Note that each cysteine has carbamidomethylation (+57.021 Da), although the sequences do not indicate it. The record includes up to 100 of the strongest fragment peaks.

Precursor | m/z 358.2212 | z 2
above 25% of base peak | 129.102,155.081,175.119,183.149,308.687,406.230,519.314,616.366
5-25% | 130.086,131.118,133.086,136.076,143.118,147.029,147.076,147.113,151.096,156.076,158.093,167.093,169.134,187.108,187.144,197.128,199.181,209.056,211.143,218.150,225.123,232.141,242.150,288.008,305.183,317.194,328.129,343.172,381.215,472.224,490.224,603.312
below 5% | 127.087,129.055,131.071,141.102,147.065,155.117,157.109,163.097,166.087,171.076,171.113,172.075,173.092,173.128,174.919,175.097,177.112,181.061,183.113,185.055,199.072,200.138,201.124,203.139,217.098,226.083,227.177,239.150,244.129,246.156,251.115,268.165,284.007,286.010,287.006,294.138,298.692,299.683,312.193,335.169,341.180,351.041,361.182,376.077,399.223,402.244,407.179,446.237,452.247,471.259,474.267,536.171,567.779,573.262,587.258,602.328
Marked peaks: y1 at 147.11, y2 at 218.15, y3 at 305.18, y4 at 406.23, y5 at 519.31, y6 at 616.37, y6^2+ at 308.69, b2 at 197.13, y1-H2O at 129.10, y1-NH3 at 130.09, y2-H2O at 200.14, y2-NH3 at 201.12, y6-H2O^2+ at 299.68, a2 at 169.13, internal PIT at 312.19, internal PITS at 399.22
Putative peptide: VPITSAK [secure, 99%]
Mods: none | Precursor mass error: +0.4 ppm | Backbone bonds with an ion: 6 of 6 | Source protein: Beta-crystallin B1 (CRYBB1, P53674) | Location: 44-50 | Protein's organism: Homo sapiens | Measured neutral mass: 714.428 Da | Specificity: one end was not made by the enzyme | Stretches of unproven order: none

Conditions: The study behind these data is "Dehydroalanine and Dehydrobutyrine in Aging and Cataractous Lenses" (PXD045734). Derived from Homo sapiens. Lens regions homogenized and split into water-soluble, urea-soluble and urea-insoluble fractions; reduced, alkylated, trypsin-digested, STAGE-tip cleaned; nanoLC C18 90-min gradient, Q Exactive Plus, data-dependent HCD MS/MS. Sample details: material: lens fiber cells; extract: urea-insoluble fraction; lens region: outer nucleus. The enzyme used for digestion was trypsin. Fragmentation was done with HCD.